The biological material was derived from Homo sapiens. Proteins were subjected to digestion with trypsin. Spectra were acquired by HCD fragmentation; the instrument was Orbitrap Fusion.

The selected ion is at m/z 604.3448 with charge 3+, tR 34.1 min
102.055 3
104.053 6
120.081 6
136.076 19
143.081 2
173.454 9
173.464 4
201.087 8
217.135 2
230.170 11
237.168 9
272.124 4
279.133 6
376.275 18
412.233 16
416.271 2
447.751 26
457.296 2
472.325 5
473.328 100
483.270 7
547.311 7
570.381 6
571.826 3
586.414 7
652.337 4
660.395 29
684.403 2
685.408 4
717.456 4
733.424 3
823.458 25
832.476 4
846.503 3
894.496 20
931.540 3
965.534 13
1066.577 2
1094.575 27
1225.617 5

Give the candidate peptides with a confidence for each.
[+229.1629]-SVMLYAAEMIPK[+229.1629]
Match probability: 0.99

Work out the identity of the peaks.
- 102.055: E immonium
- 104.053: M immonium
- 136.076: Y immonium
- 143.081: internal AA
- 201.087: internal AE
- 230.170: tag ion
- 237.168: y2++
- 272.124: internal AAE
- 376.275: y1
- 416.271: b2
- 473.328: y2
- 547.311: b3
- 586.414: y3
- 660.395: b4
- 717.456: y4
- 823.458: b5
- 846.503: y5
- 894.496: b6
- 965.534: b7
- 1066.577: a8
- 1094.575: b8
- 1225.617: b9

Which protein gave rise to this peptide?
Signal recognition particle 19 kDa protein (SRP19, P09132), residues 103 to 114.